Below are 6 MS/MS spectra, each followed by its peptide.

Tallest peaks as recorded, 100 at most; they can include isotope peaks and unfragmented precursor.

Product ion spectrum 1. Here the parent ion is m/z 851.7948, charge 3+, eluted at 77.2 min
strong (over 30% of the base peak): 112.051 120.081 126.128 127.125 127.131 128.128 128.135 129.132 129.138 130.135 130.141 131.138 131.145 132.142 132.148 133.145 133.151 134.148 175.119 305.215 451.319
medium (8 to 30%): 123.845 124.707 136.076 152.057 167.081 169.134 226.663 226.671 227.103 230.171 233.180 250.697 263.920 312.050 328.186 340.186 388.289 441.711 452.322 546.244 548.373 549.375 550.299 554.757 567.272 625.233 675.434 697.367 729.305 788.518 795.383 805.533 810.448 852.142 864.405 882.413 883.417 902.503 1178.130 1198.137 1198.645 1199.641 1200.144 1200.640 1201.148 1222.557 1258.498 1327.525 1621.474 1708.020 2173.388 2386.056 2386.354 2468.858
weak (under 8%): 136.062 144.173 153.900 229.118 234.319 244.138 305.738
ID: [TMTpro]-GMGMNSPELLLLVENCPK[TMTpro]
Reliability: 0.90
Calculated mass: 2552.3662 Da
Error: -1.4 ppm
Explained intensity: 63%
Bonds covered: 5 of 17
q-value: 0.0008
Neutral mass: 2552.363 Da
Order not shown by the fragments: G1-G3, M4-N5, P7-C16
Peak identities: 126.128 (reporter); 127.125 (reporter); 127.131 (reporter); 128.128 (reporter); 128.135 (reporter); 129.132 (reporter); 129.138 (reporter); 130.135 (reporter); 130.141 (reporter); 131.138 (reporter); 131.145 (reporter); 132.142 (reporter); 132.148 (reporter); 133.145 (reporter); 133.151 (reporter); 134.148 (reporter); 305.215 (cleaved tag); 451.319 (y1); 452.322 (y1 isotope); 548.373 (y2); 549.375 (y2 isotope); 550.299 (b3); 795.383 (b5); 864.405 (b6-H2O); 882.413 (b6); 883.417 (b6 isotope)

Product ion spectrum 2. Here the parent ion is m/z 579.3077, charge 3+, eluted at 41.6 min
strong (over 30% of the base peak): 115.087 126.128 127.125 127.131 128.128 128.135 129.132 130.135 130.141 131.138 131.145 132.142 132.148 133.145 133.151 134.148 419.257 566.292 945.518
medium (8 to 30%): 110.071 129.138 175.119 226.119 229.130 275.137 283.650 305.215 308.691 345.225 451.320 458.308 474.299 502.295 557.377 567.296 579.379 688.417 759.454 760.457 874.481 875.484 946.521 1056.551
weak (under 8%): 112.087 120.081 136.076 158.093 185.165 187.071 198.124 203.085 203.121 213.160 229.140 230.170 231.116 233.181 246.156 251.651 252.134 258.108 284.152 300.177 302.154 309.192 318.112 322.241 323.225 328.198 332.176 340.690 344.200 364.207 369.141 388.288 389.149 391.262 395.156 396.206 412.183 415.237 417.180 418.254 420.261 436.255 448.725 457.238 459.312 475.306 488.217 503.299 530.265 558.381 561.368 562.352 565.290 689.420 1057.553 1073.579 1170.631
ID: [TMTpro]-NM[Oxidation]PQADAMVLVAR
Reliability: 0.99
Calculated mass: 1734.9082 Da
Error: -4.0 ppm
Explained intensity: 81%
Bonds covered: 12 of 12
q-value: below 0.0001
Neutral mass: 1734.901 Da
Order not shown by the fragments: none
Peak identities: 112.087 (imm. R-NH3); 126.128 (reporter); 127.125 (reporter); 127.131 (reporter); 128.128 (reporter); 128.135 (reporter); 129.132 (reporter); 129.138 (reporter); 130.135 (reporter); 130.141 (reporter); 131.138 (reporter); 131.145 (reporter); 132.142 (reporter); 132.148 (reporter); 133.145 (reporter); 133.151 (reporter); 134.148 (reporter); 158.093 (y1-NH3); 175.119 (y1); 185.165 (VL-CO internal); 187.071 (AD internal); 198.124 (PQ-CO internal); 203.085 (AM internal); 203.121 (MV-CO internal); 213.160 (VL internal); 226.119 (PQ internal); 229.130 (y2-NH3); 231.116 (MV internal); 246.156 (y2); 258.108 (ADA internal); 302.154 (AMV internal); 305.215 (cleaved tag); 318.112 (DAM internal); 328.198 (y3-NH3); 344.200 (MVL internal); 345.225 (y3); 389.149 (ADAM internal); 391.262 (a1); 412.183 (PQAD internal); 415.237 (AMVL internal); 417.180 (DAMV internal); 419.257 (b1); 420.261 (b1 isotope); 458.308 (y4); 459.312 (y4 isotope); 502.295 (b2-CH4SO); 503.299 (b2-CH4SO isotope); 557.377 (y5); 558.381 (y5 isotope); 566.292 (b2); 567.296 (b2 isotope); 688.417 (y6); 689.420 (y6 isotope); 759.454 (y7); 760.457 (y7 isotope); 874.481 (y8); 875.484 (y8 isotope); 945.518 (y9); 946.521 (y9 isotope); 1056.551 (y10-NH3); 1057.553 (y10-NH3 isotope); 1073.579 (y10); 1170.631 (y11)

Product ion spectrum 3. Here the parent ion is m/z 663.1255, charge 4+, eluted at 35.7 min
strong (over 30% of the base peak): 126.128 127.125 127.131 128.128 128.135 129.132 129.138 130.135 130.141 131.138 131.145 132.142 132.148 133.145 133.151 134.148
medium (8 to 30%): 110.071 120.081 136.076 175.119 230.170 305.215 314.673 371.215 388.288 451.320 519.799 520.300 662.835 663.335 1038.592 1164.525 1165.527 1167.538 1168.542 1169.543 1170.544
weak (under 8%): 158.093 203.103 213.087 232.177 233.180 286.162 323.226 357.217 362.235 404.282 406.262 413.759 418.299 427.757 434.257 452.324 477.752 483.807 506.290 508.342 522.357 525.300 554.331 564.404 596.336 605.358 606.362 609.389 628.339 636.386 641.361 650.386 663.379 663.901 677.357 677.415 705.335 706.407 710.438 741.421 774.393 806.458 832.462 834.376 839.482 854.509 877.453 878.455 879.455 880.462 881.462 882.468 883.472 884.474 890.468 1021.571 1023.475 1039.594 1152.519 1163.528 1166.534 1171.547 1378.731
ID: [TMTpro]-VRYSLDPENPTK[TMTpro]SCK[TMTpro]
Reliability: 0.99
Calculated mass: 2648.4778 Da
Error: -1.8 ppm
Explained intensity: 78%
Bonds covered: 6 of 14
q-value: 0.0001
Neutral mass: 2648.473 Da
Order not shown by the fragments: R2-D6, P7-N9, P10-K12
Peak identities: 126.128 (reporter); 127.125 (reporter); 127.131 (reporter); 128.128 (reporter); 128.135 (reporter); 129.132 (reporter); 129.138 (reporter); 130.135 (reporter); 130.141 (reporter); 131.138 (reporter); 131.145 (reporter); 132.142 (reporter); 132.148 (reporter); 133.145 (reporter); 133.151 (reporter); 134.148 (reporter); 136.076 (imm. Y); 305.215 (cleaved tag); 404.282 (b1); 451.320 (y1); 452.324 (y1 isotope); 519.799 (b6²⁺); 520.300 (b6²⁺ isotope); 554.331 (y2); 636.386 (y6²⁺); 641.361 (y3); 806.458 (y9²⁺); 1021.571 (b6-NH3); 1038.592 (b6); 1039.594 (b6 isotope); 1378.731 (b9)

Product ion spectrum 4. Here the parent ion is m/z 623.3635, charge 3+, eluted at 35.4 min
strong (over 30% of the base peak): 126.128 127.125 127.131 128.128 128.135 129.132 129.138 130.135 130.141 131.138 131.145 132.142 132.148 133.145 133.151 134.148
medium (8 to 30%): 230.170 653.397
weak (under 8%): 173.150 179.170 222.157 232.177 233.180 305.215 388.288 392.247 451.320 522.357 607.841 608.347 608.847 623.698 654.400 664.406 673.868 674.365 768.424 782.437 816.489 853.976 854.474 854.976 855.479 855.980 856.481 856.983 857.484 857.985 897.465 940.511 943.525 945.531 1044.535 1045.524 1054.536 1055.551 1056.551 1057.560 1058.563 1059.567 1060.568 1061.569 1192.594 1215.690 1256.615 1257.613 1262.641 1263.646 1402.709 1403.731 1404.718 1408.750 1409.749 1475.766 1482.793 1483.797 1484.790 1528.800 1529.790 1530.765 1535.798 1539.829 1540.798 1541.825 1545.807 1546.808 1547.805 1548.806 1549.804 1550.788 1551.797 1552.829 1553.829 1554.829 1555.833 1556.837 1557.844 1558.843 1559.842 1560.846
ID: [TMTpro]-SK[TMTpro]FEDMAK[TMTpro]
Reliability: 0.95
Calculated mass: 1867.0695 Da
Error: -0.4 ppm
Explained intensity: 88%
Bonds covered: 7 of 7
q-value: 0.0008
Neutral mass: 1867.069 Da
Order not shown by the fragments: none
Peak identities: 126.128 (reporter); 127.125 (reporter); 127.131 (reporter); 128.128 (reporter); 128.135 (reporter); 129.132 (reporter); 129.138 (reporter); 130.135 (reporter); 130.141 (reporter); 131.138 (reporter); 131.145 (reporter); 132.142 (reporter); 132.148 (reporter); 133.145 (reporter); 133.151 (reporter); 134.148 (reporter); 305.215 (cleaved tag); 392.247 (b1); 451.320 (y1); 522.357 (y2); 608.347 (b5²⁺); 608.847 (b5²⁺ isotope); 653.397 (y3); 654.400 (y3 isotope); 673.868 (b6²⁺); 674.365 (b6²⁺ isotope); 768.424 (y4); 897.465 (y5); 1044.535 (y6); 1215.690 (b5)

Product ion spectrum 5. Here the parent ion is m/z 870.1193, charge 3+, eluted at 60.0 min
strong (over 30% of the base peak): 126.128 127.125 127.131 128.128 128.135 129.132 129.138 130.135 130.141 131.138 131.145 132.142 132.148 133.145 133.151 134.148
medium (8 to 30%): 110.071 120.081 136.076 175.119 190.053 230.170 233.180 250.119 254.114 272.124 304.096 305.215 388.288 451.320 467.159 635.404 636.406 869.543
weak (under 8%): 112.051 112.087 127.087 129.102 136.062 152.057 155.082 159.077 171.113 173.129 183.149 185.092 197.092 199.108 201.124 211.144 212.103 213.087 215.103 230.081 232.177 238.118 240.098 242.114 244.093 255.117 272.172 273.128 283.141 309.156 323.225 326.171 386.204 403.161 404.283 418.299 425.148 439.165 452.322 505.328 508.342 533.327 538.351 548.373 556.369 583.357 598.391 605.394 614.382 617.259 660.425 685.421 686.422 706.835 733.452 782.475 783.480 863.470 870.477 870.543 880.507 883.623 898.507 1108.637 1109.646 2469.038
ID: [Acetyl]-M[Oxidation]NYM[Oxidation]PGTASLIEDIDK[TMTpro]K[TMTpro]
Reliability: 0.90
Calculated mass: 2607.3421 Da
Error: -2.3 ppm
Explained intensity: 79%
Bonds covered: 6 of 16
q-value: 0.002
Neutral mass: 2607.336 Da
Order not shown by the fragments: M4-D13, I14-D15
Peak identities: 126.128 (reporter); 127.125 (reporter); 127.131 (reporter); 128.128 (reporter); 128.135 (reporter); 129.132 (reporter); 129.138 (reporter); 130.135 (reporter); 130.141 (reporter); 131.138 (reporter); 131.145 (reporter); 132.142 (reporter); 132.148 (reporter); 133.145 (reporter); 133.151 (reporter); 134.148 (reporter); 136.076 (imm. Y); 190.053 (b1); 240.098 (b2-CH4SO); 304.096 (b2); 305.215 (cleaved tag); 403.161 (b3-CH4SO); 439.165 (a3); 451.320 (y1); 452.322 (y1 isotope); 467.159 (b3); 556.369 (y4²⁺); 883.623 (y2)

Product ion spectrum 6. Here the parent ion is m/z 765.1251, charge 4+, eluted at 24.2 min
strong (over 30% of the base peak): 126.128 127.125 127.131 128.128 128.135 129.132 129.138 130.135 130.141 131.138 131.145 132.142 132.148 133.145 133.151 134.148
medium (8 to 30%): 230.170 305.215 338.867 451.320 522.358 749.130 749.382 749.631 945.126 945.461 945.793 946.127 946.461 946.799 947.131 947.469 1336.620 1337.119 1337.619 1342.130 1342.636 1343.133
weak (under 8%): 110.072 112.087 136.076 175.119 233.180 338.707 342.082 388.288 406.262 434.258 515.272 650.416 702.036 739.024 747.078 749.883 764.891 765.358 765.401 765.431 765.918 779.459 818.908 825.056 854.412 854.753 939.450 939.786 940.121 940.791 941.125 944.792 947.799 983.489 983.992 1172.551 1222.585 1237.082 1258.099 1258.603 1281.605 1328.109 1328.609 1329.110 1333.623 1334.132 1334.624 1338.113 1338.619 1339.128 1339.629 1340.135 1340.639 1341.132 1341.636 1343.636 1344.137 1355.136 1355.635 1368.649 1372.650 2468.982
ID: [TMTpro]-EGM[Oxidation]RANNPEQNRLSECEEQAK[TMTpro]
Reliability: 0.90
Calculated mass: 3056.4901 Da
Error: -6.1 ppm
Explained intensity: 74%
Bonds covered: 5 of 20
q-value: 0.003
Neutral mass: 3056.471 Da
Order not shown by the fragments: G2-E17
Peak identities: 112.087 (imm. R-NH3); 126.128 (reporter); 127.125 (reporter); 127.131 (reporter); 128.128 (reporter); 128.135 (reporter); 129.132 (reporter); 129.138 (reporter); 130.135 (reporter); 130.141 (reporter); 131.138 (reporter); 131.145 (reporter); 132.142 (reporter); 132.148 (reporter); 133.145 (reporter); 133.151 (reporter); 134.148 (reporter); 305.215 (cleaved tag); 406.262 (a1); 434.258 (b1); 451.320 (y1); 522.358 (y2); 650.416 (y3); 749.130 (parent-CH4SO⁴⁺); 749.382 (parent-CH4SO⁴⁺ isotope); 749.631 (parent-CH4SO⁴⁺ 2nd isotope); 749.883 (parent-CH4SO⁴⁺ 3rd isotope); 779.459 (y4)

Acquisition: The sample is from Homo sapiens. LNCaP nuclear lysates treated with RNA ligands; SPROX, TPP or triple helix pulldown; iFASP digestion, TMT 16-plex labelling, offline C18 cleanup; LC-MS/MS on Orbitrap Exploris 480. Sample conditions: strain: LNCaP; material: nuclear lysate. Digestion protease: trypsin. Note that the data were acquired on Orbitrap Exploris 480 with HCD fragmentation.